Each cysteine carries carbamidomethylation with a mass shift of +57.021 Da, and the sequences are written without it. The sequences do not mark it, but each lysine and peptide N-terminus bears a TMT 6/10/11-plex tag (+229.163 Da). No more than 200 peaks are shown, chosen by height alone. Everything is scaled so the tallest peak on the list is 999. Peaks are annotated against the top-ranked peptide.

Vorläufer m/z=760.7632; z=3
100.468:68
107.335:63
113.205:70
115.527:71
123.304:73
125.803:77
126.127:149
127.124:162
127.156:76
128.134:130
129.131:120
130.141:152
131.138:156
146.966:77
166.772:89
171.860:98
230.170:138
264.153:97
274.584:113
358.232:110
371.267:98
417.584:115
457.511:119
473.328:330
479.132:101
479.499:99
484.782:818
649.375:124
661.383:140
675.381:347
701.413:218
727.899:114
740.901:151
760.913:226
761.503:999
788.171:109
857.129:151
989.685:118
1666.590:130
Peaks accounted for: y2 +PK at 473.328 | y4 +NN at 701.413 | b4++ at 484.782 | b8++ at 675.381 | b9++ +M at 740.901 | tag ion at 230.170 | reporter at 126.127 | reporter at 127.124 | reporter at 128.134 | reporter at 129.131 | reporter at 130.141 | reporter at 131.138
Potential peptides:
* KEHDPVGQMVNNPK, 0.90
Modifications: only the fixed ones
Formula: C91[13C]12H169N24[15N]3O28S
Calculated mass: 2279.2665 Da
Bond coverage: 5 of 13
Protein: Exportin-2 (CSE1L, A0ABI7ZRW1)
Residues: 941-954
Organism: Felis catus
Neutral mass: 2279.268 Da
Stretches of unproven order: K1-D4, P5-Q8, P13-K14

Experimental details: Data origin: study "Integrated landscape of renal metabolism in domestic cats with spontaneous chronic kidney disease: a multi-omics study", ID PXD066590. Sampled organism(s): Felis catus. Experimental condition: material: kidney medulla. Proteolysis was carried out with trypsin. Acquired on Orbitrap Fusion Lumos.